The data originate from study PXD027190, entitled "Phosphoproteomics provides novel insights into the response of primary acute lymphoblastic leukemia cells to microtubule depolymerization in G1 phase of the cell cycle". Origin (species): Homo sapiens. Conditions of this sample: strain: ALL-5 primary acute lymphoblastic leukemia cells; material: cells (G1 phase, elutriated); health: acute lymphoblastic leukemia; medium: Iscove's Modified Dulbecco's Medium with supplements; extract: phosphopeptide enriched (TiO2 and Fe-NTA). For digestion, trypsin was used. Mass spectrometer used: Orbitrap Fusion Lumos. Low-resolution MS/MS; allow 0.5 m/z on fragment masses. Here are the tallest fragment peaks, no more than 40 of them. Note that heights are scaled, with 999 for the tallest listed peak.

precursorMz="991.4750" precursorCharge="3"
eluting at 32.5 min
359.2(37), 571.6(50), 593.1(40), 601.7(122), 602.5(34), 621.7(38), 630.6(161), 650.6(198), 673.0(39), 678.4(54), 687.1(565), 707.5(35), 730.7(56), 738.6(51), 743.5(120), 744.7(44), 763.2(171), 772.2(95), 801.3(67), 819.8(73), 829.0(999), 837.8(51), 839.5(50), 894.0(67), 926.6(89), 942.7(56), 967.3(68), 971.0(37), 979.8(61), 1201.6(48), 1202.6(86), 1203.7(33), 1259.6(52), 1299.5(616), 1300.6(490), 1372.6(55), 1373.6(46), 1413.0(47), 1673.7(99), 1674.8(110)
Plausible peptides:
1. (tmt)-EPTSVSENEGISTIPS(ph)PVTS(ph)PVLSR (confidence 70%)
2. (tmt)-EPTSVSENEGISTIPS(ph)PVTSPVLS(ph)R (confidence 15%)
Too few site-determining ions to place the modification firmly.
Taxon: Homo sapiens
Labelled peaks for the leading candidate: 359.2 is b(1), 571.6 is y(5), 630.6 is b(10)++, 650.6 is y(11)++, 687.1 is b(11)++, 743.5 is b(5), 744.7 is b(5) isotope, 772.2 is b(13)-H2O++, 839.5 is y(7), 1202.6 is y(10) or b(9), 1259.6 is b(10), 1299.5 is y(11), 1300.6 is y(11) isotope, 1372.6 is b(11), 1373.6 is b(11) isotope, 1673.7 is b(14), 1674.8 is b(14) isotope